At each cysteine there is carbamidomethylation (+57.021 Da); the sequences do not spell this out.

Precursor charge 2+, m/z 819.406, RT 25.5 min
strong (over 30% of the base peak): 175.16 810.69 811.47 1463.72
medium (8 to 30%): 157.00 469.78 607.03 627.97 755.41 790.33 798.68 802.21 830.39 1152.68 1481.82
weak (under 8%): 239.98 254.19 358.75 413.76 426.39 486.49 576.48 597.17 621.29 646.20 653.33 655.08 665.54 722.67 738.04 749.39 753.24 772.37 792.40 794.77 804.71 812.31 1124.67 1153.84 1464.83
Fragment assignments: 157.00 (y1-18), 175.16 (y1), 254.19 (b2), 486.49 (y4), 755.41 (y7-17), 772.37 (y7), 810.69 (precursor-18(2+)), 1124.67 (a11), 1152.68 (b11), 1153.84 (b11 M+1), 1463.72 (b14), 1481.82 (y14)
Peptide: RPAGYSAYGTQPVDR
Match probability: 90%
Next best: -
Mods: none; Molecular formula: C71H108N22O23; Calculated mass: 1636.7958 Da; Matched intensity: 52%; Bond coverage: 5 of 14; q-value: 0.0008; Protein's organism: Methylorubrum extorquens; Precursor neutral mass: 1636.797 Da; Order not fixed by the main ion series: A3-Y8, G9-Q11, P12-D14

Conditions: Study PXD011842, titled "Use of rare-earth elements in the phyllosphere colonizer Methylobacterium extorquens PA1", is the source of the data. The sample under study is from Methylorubrum extorquens PA1. The peptides result from digestion with trypsin. Instrument and fragmentation method: Orbitrap Fusion, HCD. Fragments were measured at unit resolution, so match them within 0.5 m/z.